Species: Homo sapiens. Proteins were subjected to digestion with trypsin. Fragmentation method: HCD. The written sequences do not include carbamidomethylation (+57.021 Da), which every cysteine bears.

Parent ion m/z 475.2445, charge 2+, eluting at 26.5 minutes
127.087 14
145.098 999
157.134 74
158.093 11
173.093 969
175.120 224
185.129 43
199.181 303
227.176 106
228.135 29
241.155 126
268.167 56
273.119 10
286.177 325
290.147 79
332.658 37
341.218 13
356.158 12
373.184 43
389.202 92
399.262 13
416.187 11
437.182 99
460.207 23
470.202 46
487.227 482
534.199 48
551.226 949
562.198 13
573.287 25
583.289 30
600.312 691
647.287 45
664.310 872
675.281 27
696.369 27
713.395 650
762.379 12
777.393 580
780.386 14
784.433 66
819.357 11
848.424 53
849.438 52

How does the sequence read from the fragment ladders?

The precursor at m/z 475.2445 with charge 2+ has a neutral mass of 948.474 Da.

Starting from water plus a proton (19.018), the y series reads from the C-terminus:
y1 175.120: +156.102 = R
y2 290.147: +115.027 = D
y3 437.182: +147.035 = M(+15.99)
y4 551.226: +114.044 = N
y5 664.310: +113.084 = L/I
y6 777.393: +113.083 = L/I
y7 848.424: +71.031 = A
From the last y ion to the whole peptide (MH+): 101.06 = T

The b ions, taken from the N-terminus, build up from a proton (1.007):
b2 173.093: +172.086 = a mass that would fit A + T
b3 286.177: +113.084 = L/I
b4 399.262: +113.085 = L/I

The spectrum is assigned to TALLNM[Oxidation]DR, calculated mass 948.470 Da. These steps cannot tell L from I.

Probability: 0.99
Annotated peaks: 145.098 -> a2 | 173.093 -> b2 | 551.226 -> y4 | 664.310 -> y5 | 600.312 -> y5-CH4SO | 713.395 -> y6-CH4SO | 777.393 -> y6 | 487.227 -> y4-CH4SO | 286.177 -> b3 | 199.181 -> int. LL-CO | 175.120 -> y1 | 227.176 -> int. LL | 437.182 -> y3 | 389.202 -> y6^2+ | 290.147 -> y2 | 157.134 -> int. AL-CO | 784.433 -> y7-CH4SO | 268.167 -> b3-H2O | 848.424 -> y7 | 534.199 -> y4-NH3 | 647.287 -> y5-NH3 | 373.184 -> y3-CH4SO | 185.129 -> int. AL | 332.658 -> y5^2+ | 228.135 -> int. LN | 341.218 -> int. LLN | 399.262 -> b4 | 158.093 -> y1-NH3 | 273.119 -> y2-NH3